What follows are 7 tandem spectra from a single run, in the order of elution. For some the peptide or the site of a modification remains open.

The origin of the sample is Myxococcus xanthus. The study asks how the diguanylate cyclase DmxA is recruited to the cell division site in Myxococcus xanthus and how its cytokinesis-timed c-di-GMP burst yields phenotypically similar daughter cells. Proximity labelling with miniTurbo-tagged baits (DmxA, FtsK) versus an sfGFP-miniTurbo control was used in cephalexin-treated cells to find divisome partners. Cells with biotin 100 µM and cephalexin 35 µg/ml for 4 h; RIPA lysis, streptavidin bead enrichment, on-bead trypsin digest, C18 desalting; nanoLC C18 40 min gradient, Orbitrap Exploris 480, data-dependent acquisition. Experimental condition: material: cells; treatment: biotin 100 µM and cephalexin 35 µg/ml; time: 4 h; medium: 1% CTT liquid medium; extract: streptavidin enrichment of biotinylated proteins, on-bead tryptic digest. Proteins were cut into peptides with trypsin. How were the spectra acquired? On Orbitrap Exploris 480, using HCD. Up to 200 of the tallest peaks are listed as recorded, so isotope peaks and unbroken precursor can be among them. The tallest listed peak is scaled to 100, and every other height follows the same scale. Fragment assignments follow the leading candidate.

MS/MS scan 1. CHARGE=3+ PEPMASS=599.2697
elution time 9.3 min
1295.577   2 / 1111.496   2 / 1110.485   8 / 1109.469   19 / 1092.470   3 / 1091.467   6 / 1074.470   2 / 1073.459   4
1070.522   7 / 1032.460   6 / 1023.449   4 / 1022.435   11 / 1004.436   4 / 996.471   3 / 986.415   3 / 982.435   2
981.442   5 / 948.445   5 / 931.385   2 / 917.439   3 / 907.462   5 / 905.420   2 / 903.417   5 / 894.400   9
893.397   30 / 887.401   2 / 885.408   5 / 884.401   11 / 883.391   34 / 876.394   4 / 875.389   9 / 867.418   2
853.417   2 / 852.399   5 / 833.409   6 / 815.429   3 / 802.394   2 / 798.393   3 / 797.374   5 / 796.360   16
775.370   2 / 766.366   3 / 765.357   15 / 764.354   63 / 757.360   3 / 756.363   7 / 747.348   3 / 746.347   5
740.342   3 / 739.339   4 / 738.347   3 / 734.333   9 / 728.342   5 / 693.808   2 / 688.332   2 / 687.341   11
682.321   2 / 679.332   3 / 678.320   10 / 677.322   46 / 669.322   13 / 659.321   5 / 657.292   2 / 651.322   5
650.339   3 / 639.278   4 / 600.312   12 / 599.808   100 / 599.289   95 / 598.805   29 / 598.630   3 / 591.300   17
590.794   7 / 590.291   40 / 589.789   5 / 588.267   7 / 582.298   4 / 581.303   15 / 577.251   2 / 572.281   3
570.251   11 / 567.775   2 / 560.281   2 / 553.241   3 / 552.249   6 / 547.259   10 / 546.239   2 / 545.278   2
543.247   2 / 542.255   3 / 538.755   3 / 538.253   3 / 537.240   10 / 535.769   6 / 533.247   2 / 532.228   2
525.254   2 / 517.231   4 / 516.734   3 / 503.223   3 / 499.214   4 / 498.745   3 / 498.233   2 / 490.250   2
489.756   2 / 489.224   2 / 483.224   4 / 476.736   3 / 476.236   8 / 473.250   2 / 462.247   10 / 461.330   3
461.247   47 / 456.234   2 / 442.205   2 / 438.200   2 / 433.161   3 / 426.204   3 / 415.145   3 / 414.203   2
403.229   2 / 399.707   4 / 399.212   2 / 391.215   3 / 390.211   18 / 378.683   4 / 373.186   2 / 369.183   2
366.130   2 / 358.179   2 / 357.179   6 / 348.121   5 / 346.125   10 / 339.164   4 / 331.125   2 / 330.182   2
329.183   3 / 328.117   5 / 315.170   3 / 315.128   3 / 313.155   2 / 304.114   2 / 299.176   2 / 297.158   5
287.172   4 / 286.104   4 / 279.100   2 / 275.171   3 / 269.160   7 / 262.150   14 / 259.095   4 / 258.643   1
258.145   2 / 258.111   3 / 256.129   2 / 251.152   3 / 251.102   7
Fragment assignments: y2 (262.150) | y3 (390.211) | y4 (461.247) | y5 (590.291) | y6 (677.322) | y6^2+ (339.164) | y7 (764.354) | y8 (893.397) | y9 (1022.435) | y10 (1109.469) | y12 (1295.577) | b4 (357.179) | b5 (414.203) | b7 (588.267) | b8 (687.341) | b10 (903.417) | b11 (1032.460) | y3-NH3 (373.186) | y5-H2O (572.281) | y6-H2O (659.321) | y7-H2O (746.347) | y8-H2O (875.389) | y8-H2O^2+ (438.200) | y9-H2O (1004.436) | y10-H2O (1091.467) | y10-H2O^2+ (546.239) | y12-H2O^2+ (639.278) | b6-H2O (483.224) | b7-H2O (570.251) | b8-H2O (669.322) | b9-H2O (756.363) | a4 (329.183) | internal-AGE (258.111) | internal-EE (259.095) | internal-ESS-H2O (286.104) | internal-ESS (304.114) | internal-AGEG (315.128) | internal-SEE-H2O (328.117) | internal-GEGS (331.125) | internal-SEE (346.125) | internal-SEES (433.161) | b4 iso1 (358.179) | y3 iso1 (391.215) | y4 iso1 (462.247) | y5 iso1 (591.300) | y6 iso1 (678.320) | y7-H2O iso1 (747.348) | b9-H2O iso1 (757.360) | y7 iso1 (765.357) | y7 iso2 (766.366) | y8-H2O iso1 (876.394) | y8 iso1 (894.400) | y10-H2O iso1 (1092.470)
Potential peptides:
1. VAGEGSSVSEESSEAQSR [99%]
Theoretical neutral mass: 1794.7868 Da
Order not shown by the fragments: V1-E4, S17-R18
Likely interfering peptide: GGSISGGGYGSGGGK (2+, m/z 599.28): b4 (315.170) | y8 (682.321) | y9 (739.339) | y10 (796.360) | y11 (883.391) | y12 (996.471)

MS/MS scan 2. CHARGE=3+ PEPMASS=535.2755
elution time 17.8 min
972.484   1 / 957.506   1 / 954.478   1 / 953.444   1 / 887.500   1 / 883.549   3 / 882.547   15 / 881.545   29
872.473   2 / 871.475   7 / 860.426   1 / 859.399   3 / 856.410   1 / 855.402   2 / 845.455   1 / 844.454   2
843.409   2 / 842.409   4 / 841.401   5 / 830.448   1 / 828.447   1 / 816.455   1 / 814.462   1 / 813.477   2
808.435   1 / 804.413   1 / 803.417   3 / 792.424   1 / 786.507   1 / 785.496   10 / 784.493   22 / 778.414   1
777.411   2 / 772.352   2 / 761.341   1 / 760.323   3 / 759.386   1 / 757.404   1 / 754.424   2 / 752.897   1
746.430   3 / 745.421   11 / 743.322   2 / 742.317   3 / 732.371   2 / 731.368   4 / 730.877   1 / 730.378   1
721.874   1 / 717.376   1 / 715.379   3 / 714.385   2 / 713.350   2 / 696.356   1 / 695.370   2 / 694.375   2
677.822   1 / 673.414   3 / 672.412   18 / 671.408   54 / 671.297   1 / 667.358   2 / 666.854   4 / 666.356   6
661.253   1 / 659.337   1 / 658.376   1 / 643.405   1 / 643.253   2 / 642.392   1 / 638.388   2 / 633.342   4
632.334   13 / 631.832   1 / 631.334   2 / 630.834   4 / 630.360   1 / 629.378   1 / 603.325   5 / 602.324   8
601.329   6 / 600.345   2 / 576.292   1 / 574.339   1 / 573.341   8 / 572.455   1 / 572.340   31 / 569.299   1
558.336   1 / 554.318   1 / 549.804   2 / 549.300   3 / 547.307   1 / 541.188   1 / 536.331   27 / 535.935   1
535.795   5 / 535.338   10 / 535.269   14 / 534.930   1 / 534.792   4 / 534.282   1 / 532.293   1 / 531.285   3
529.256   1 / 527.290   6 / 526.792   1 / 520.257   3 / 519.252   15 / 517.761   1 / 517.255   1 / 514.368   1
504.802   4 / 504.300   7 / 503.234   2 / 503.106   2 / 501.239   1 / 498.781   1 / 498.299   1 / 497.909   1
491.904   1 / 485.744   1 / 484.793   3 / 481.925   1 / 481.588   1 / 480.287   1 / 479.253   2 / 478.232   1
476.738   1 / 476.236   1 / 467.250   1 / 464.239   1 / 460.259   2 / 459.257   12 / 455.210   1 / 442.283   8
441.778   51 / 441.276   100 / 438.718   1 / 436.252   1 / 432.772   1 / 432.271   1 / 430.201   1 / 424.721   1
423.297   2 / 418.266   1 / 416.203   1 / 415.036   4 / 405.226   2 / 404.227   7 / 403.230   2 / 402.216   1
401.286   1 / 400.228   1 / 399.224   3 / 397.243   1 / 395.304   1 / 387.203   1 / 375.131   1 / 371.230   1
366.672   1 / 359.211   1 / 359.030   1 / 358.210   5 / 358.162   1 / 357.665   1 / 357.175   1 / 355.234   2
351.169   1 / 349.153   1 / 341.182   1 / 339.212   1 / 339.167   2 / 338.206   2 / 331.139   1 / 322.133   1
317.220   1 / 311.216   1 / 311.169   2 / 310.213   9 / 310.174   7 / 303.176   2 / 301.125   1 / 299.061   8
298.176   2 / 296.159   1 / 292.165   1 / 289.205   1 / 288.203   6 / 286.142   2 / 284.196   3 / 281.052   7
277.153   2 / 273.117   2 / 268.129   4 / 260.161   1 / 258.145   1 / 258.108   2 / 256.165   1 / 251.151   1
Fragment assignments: y3 (303.176) | y4 (404.227) | y5 (519.252) | y6 (632.334) | y7 (745.421) | b2 (258.108) | b5 (661.253) | b5^2+ (331.139) | b6 (760.323) | b7 (859.399) | b7^2+ (430.201) | b8 (972.484) | y4-NH3 (387.203) | y5-H2O (501.239) | b5-H2O (643.253) | b5-H2O^2+ (322.133) | b6-H2O (742.317) | b8-H2O (954.478) | b8-NH3^2+ (478.232) | a3 (358.210) | a3 iso1 (359.211) | y4 iso1 (405.226) | y5 iso1 (520.257) | y6 iso1 (633.342) | b6-H2O iso1 (743.322) | y7 iso1 (746.430)
Potential peptides:
1. EQKC(cam)DVVLIDTAGR [45%]
2. EQKC(cam)DVVIIDTAGR [45%]
Leucine and isoleucine cannot be told apart here.
Likely interfering peptide: TSPLVLTNPK (2+, m/z 535.32): b4 (399.224) | y4 (459.257) | y5 (572.340) | y6 (671.408) | y7 (784.493) | y8 (881.545)

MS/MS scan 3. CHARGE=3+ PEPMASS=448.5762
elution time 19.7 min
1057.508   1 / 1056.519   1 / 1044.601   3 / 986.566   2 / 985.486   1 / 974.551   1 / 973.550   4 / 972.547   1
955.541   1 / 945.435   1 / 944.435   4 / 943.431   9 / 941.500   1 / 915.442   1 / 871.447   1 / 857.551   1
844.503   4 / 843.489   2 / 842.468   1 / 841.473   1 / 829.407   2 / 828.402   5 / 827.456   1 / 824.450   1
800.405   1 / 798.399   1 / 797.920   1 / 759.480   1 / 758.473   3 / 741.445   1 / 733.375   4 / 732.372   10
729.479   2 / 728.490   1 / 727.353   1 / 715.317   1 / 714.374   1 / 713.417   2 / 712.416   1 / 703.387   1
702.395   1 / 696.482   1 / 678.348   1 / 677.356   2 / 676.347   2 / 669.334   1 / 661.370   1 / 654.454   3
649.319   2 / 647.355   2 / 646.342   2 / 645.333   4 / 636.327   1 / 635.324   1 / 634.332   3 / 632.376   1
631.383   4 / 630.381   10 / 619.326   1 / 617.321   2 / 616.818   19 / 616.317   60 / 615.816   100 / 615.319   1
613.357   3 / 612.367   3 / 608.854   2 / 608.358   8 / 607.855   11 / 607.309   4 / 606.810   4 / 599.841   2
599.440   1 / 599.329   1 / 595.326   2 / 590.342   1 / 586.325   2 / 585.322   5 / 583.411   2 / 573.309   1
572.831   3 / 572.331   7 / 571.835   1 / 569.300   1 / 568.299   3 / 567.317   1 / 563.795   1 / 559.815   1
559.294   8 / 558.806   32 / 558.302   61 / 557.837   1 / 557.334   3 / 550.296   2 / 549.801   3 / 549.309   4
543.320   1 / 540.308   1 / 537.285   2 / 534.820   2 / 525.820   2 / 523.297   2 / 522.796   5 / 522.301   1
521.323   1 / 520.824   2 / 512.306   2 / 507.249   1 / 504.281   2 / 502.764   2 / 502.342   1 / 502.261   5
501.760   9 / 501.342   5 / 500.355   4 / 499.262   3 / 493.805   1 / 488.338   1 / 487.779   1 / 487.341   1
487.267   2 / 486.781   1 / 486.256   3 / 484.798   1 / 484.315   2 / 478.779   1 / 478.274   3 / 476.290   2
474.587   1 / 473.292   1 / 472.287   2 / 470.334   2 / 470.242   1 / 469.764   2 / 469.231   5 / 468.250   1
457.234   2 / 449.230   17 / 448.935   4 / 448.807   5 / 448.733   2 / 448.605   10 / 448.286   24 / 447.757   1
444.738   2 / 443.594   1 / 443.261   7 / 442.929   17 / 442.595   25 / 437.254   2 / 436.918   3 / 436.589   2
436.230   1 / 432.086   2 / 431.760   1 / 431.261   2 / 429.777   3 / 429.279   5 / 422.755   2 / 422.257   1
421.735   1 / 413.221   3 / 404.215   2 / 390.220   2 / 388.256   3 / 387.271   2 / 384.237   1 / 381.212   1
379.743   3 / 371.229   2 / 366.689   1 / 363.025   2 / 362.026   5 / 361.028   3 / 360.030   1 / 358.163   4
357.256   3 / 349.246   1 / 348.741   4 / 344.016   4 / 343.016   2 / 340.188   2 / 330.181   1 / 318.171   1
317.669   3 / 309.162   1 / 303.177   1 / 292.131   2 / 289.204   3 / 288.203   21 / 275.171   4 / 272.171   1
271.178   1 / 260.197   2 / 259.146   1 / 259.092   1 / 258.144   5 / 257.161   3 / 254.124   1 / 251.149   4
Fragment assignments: y2 (288.203) | y4 (504.281) | y5 (635.324) | y6 (732.372) | y6^2+ (366.689) | y7^2+ (444.738) | y8^2+ (501.760) | y9^2+ (558.302) | y10^2+ (615.816) | b9 (1056.519) | y2-NH3 (271.178) | y5-H2O^2+ (309.162) | y7-NH3 (871.447) | y7-NH3^2+ (436.230) | y8-NH3 (985.486) | y10-H2O^2+ (606.810) | y10-NH3^2+ (607.309) | b5-NH3 (595.326) | internal-LNR (384.237) | internal-DLNR (499.262) | y2 iso1 (289.204) | y8^2+ iso1 (502.261) | y8^2+ iso2 (502.764) | y9^2+ iso1 (558.806) | y10^2+ iso1 (616.317) | y10^2+ iso2 (616.818) | y10^2+ iso3 (617.321) | y5 iso1 (636.327) | y6 iso1 (733.375)
Potential peptides:
1. IDLNRPMSEIR [99%]
Theoretical neutral mass: 1342.7027 Da
Order not shown by the fragments: S8-E9, I10-R11
Likely interfering peptide: KVEEVKELLQK (3+, m/z 448.27): y2 (275.171) | y3 (388.256) | b4 (486.256) | y4 (501.342) | b5 (585.322) | y5 (630.381) | b6 (713.417) | y6 (758.473) | b8 (955.541)

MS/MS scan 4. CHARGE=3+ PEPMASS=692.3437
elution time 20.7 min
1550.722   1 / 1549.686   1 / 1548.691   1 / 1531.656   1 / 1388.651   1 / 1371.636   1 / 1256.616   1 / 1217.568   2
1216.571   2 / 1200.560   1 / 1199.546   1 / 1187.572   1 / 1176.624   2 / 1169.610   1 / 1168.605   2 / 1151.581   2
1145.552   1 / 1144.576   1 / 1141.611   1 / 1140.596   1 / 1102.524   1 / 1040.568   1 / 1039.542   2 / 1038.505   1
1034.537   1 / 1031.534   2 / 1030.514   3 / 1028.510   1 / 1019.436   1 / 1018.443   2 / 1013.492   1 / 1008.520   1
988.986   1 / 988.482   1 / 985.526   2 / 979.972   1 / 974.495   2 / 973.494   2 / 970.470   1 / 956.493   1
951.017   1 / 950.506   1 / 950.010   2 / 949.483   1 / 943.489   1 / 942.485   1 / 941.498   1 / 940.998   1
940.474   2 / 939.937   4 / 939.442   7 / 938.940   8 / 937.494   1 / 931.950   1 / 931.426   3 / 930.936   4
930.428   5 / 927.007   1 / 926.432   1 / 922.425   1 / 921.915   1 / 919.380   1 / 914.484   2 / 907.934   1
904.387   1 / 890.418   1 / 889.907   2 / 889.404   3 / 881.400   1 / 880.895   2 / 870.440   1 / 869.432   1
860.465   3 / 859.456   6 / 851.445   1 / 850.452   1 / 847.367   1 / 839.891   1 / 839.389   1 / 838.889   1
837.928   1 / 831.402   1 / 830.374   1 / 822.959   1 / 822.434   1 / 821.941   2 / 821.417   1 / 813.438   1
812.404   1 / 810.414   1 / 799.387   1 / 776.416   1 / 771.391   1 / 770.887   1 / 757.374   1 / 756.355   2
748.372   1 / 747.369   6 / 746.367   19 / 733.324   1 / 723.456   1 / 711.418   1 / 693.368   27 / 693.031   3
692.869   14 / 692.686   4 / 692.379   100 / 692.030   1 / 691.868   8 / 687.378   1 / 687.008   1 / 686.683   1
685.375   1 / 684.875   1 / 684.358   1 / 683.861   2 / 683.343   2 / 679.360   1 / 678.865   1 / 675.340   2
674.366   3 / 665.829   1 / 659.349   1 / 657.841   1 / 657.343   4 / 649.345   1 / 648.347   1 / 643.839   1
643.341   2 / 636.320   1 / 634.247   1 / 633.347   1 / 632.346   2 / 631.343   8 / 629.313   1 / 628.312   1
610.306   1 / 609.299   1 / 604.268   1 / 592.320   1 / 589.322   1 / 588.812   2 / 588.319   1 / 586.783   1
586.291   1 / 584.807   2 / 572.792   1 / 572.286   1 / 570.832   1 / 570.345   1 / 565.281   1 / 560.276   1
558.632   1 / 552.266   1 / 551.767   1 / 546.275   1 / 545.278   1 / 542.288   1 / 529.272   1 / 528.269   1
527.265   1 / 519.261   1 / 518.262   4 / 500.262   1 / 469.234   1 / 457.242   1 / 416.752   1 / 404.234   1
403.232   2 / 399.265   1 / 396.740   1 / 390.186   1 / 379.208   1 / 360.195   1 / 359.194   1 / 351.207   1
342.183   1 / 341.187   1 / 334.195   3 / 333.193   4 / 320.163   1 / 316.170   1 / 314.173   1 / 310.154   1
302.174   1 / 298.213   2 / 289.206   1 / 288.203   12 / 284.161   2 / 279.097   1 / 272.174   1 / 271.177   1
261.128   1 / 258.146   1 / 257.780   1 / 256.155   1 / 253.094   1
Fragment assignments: y2 (288.203) | y3 (403.232) | y4 (518.262) | y5 (631.343) | y5^2+ (316.170) | y6 (746.367) | y7 (859.456) | y8 (973.494) | y9 (1030.514) | y10 (1144.576) | y12 (1388.651) | y13 (1548.691) | y14^2+ (838.889) | y15^2+ (889.404) | y16^2+ (938.940) | y17^2+ (988.482) | b3 (298.213) | b4 (399.265) | b6 (687.378) | b10 (1102.524) | b10^2+ (551.767) | b11 (1216.571) | y2-NH3 (271.177) | y9-NH3 (1013.492) | y11-H2O^2+ (628.312) | y13-NH3 (1531.656) | y14-NH3^2+ (830.374) | y15-NH3^2+ (880.895) | y16-NH3^2+ (930.428) | y17-NH3^2+ (979.972) | b11-NH3 (1199.546) | b14-NH3^2+ (770.887) | y2 iso1 (289.206) | y3 iso1 (404.234) | y4 iso1 (519.261) | b10^2+ iso1 (552.266) | y5 iso1 (632.346) | y5 iso2 (633.347) | y6 iso1 (747.369) | y6 iso2 (748.372) | b14-NH3^2+ iso1 (771.391) | y14^2+ iso1 (839.389) | y14^2+ iso2 (839.891) | y7 iso1 (860.465) | y15-NH3^2+ iso1 (881.400) | y15^2+ iso1 (889.907) | y16-NH3^2+ iso1 (930.936) | y16^2+ iso1 (939.442) | y16^2+ iso2 (939.937) | y8 iso1 (974.495) | y17^2+ iso1 (988.986) | b11-NH3 iso1 (1200.560) | b11 iso1 (1217.568) | y13 iso1 (1549.686)
Potential peptides:
1. VVVTKC(cam)DENGNIDLDDLR [99%]
Theoretical neutral mass: 2074.0001 Da
Order not shown by the fragments: D7-E8, L17-R18

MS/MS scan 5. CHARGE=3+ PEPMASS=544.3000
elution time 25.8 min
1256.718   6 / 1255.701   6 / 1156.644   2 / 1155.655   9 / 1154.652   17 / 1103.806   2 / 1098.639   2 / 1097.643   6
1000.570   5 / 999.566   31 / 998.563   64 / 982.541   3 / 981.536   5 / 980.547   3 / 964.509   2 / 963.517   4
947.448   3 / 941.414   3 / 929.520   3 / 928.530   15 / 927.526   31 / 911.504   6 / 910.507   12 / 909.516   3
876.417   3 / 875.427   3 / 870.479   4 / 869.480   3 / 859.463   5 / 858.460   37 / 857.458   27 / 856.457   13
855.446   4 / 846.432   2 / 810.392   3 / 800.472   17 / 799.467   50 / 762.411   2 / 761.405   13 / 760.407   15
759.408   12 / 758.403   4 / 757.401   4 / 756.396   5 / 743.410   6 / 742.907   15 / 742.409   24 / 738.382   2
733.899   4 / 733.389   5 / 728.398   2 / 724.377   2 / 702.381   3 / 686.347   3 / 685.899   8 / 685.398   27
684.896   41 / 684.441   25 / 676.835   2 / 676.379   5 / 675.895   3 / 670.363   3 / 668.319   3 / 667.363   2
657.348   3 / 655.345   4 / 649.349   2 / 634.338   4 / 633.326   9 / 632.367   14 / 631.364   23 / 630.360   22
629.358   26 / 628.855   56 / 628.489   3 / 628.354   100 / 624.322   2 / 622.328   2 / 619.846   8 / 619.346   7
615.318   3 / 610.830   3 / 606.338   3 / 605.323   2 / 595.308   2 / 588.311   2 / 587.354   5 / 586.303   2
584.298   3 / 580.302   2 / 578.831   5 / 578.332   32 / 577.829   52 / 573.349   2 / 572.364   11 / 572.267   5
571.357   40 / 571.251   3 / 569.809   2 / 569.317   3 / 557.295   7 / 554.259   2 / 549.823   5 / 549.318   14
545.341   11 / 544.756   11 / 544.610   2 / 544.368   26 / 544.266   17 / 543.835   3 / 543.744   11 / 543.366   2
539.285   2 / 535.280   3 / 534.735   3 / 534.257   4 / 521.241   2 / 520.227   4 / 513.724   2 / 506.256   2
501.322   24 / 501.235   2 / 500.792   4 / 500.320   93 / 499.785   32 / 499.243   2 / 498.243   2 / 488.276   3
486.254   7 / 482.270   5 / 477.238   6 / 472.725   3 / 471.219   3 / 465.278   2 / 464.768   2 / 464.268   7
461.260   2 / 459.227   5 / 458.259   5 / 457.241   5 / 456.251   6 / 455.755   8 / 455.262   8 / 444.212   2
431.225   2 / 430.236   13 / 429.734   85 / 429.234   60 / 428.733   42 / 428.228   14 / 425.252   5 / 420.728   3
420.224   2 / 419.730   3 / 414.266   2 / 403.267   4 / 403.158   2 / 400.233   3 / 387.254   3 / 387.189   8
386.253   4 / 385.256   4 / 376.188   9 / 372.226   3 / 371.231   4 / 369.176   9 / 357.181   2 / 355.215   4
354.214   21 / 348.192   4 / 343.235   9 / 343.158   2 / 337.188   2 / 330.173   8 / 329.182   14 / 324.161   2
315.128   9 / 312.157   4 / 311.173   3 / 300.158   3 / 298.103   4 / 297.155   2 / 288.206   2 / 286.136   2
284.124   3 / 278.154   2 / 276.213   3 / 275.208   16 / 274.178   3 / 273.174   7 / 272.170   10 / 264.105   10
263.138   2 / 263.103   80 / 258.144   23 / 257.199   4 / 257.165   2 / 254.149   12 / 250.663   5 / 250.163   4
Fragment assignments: y2 (275.208) | y3 (403.267) | y4 (500.320) | y4^2+ (250.663) | y5 (571.357) | y6 (684.441) | y7 (799.467) | y7^2+ (400.233) | y8 (927.526) | y8^2+ (464.268) | y9 (998.563) | y9^2+ (499.785) | y10^2+ (549.318) | y11 (1154.652) | y11^2+ (577.829) | y12 (1255.701) | y12^2+ (628.354) | y13^2+ (684.896) | y14^2+ (742.409) | b2 (263.103) | b3 (376.188) | b4 (477.238) | b5 (534.257) | b6 (633.326) | b9 (947.448) | y2-H2O (257.199) | y3-H2O (385.256) | y8-H2O (909.516) | y8-NH3 (910.507) | y8-H2O^2+ (455.262) | y8-NH3^2+ (455.755) | y9-H2O (980.547) | y9-NH3 (981.536) | y11-NH3^2+ (569.317) | y12-H2O^2+ (619.346) | y12-NH3^2+ (619.846) | y13-H2O^2+ (675.895) | y13-NH3^2+ (676.379) | b4-H2O (459.227) | b6-H2O (615.318) | b7-H2O (686.347) | a3 (348.192) | internal-TGV (258.144) | internal-APQ (297.155) | internal-DLA (300.158) | internal-AQD (315.128) | internal-TGVA (329.182) | internal-PQK (354.214) | internal-ITGV (371.231) | internal-DITG (387.189) | internal-APQK (425.252) | b2 iso1 (264.105) | y2 iso1 (276.213) | internal-PQK iso1 (355.215) | y8^2+ iso1 (464.768) | y4 iso1 (501.322) | y10^2+ iso1 (549.823) | y5 iso1 (572.364) | y11^2+ iso1 (578.332) | y11^2+ iso2 (578.831) | y12^2+ iso1 (628.855) | y12^2+ iso2 (629.358) | y13^2+ iso1 (685.398) | y13^2+ iso2 (685.899) | y14^2+ iso1 (742.907) | y14^2+ iso2 (743.410) | y7 iso1 (800.472) | y8-NH3 iso1 (911.504) | y8 iso1 (928.530) | y9-NH3 iso1 (982.541) | y9 iso1 (999.566) | y9 iso2 (1000.570) | y11 iso1 (1155.655)
Potential peptides:
1. FDITGVAQDLAPQKK [99%]
Theoretical neutral mass: 1629.8726 Da
Order not shown by the fragments: none

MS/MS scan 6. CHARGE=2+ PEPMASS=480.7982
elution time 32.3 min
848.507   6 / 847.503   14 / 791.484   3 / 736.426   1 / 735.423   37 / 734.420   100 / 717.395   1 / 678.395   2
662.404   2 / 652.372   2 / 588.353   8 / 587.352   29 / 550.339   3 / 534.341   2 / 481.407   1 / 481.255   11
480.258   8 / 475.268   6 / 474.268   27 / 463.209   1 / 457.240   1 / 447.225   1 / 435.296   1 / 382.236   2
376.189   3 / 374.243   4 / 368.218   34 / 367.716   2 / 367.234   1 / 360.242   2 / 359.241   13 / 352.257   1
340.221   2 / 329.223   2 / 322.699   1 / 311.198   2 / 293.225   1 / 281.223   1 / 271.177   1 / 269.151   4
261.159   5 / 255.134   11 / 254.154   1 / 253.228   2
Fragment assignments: y3 (359.241) | y4 (474.268) | y5 (587.352) | y6 (734.420) | y6^2+ (367.716) | y7 (847.503) | b3 (374.243) | y4-NH3 (457.240) | y6-NH3 (717.395) | internal-LF (261.159) | internal-FID (376.189) | y3 iso1 (360.242) | y4 iso1 (475.268) | y5 iso1 (588.353) | y6 iso1 (735.423) | y6 iso2 (736.426) | y7 iso1 (848.507)
Potential peptides:
1. LLFIDLAR [99%]
Theoretical neutral mass: 959.5804 Da
Order not shown by the fragments: L6-R8

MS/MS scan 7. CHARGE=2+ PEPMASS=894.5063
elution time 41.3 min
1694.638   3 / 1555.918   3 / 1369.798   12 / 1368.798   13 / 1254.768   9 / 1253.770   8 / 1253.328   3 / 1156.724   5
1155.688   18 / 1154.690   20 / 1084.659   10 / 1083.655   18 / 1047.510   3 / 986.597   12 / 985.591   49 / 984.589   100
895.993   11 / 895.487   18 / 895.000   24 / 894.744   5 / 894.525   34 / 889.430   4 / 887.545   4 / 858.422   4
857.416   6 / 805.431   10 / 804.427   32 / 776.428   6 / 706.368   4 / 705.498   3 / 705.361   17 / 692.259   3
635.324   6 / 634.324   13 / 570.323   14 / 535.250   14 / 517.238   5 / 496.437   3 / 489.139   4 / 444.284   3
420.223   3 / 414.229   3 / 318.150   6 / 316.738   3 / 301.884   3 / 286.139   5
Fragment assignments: y7 (887.545) | y8 (984.589) | y9 (1083.655) | y10 (1154.690) | y11 (1253.770) | y12 (1368.798) | b4 (420.223) | b5 (535.250) | b6 (634.324) | b7 (705.361) | b8 (804.427) | b5-H2O (517.238) | a8 (776.428) | internal-DVA (286.139) | b6 iso1 (635.324) | b7 iso1 (706.368) | b8 iso1 (805.431) | y8 iso1 (985.591) | y8 iso2 (986.597) | y9 iso1 (1084.659) | y10 iso1 (1155.688) | y11 iso1 (1254.768) | y12 iso1 (1369.798)
Potential peptides:
1. SFGKDVAVPPILEFLR [90%]
Theoretical neutral mass: 1786.9982 Da
Order not shown by the fragments: S1-K4, P10-R16